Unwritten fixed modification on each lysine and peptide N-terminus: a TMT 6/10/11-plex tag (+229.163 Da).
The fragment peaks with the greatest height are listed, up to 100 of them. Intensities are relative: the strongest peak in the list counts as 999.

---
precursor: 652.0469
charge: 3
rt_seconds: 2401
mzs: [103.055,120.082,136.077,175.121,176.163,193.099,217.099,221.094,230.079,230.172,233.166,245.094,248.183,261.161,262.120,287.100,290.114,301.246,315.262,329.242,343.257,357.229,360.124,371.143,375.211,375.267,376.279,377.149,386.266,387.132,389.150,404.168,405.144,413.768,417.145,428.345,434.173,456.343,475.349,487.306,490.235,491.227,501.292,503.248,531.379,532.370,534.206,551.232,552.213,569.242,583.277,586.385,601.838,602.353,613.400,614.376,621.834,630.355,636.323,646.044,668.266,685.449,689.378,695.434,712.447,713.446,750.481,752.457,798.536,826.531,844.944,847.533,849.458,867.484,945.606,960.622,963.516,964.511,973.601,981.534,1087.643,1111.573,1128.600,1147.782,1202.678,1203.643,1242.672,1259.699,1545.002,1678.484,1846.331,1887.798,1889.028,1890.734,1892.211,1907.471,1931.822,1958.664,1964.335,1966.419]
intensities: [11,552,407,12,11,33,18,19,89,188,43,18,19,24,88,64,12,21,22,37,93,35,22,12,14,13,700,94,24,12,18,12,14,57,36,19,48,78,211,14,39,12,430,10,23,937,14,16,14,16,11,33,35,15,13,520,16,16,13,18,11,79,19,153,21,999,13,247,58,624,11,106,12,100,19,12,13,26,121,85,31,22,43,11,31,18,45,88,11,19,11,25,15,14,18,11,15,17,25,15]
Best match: VGDIVIFNDGYGVK (99%)
Mods: only the fixed ones
Chemical formula: C85[13C]8H146N18[15N]2O25
Calculated mass: 1953.0977 Da
Precursor mass error: +10.8 ppm
Neutral mass: 1953.119 Da
Residues whose order the peaks leave open: none
Peaks accounted for:
713.446,b5
532.370,y3
376.279,y1
826.531,b6
120.082,imm(F)
614.376,b4
501.292,b3
136.077,imm(Y)
752.457,y5
475.349,y2
230.172,cleaved tag
695.434,y4
973.601,b7
867.484,y6
377.149,int. FND
230.079,int. ND
1259.699,b10
262.120,int. FN
981.534,y7
685.449,a5
287.100,int. NDG
798.536,a6
434.173,int. FNDG
1242.672,b10-NH3
1128.600,y8
233.166,int. IF-CO
490.235,int. IFND
329.242,b1
193.099,int. GY-CO
586.385,a4
1202.678,b9
1087.643,b8
964.511,y7-NH3
386.266,b2
261.161,int. IF
1111.573,y8-NH3
301.246,a1
945.606,a7
221.094,int. GY
646.044,prec-H2O+++
963.516,y7-H2O

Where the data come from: A single TMT-labelled proteomics run of an Erwinia sample, apparently testing acquisition settings (Top10 HCD, isolation width 2, stepped collision energy 45, 60 min gradient). Cleaved with trypsin. Frag. method: HCD.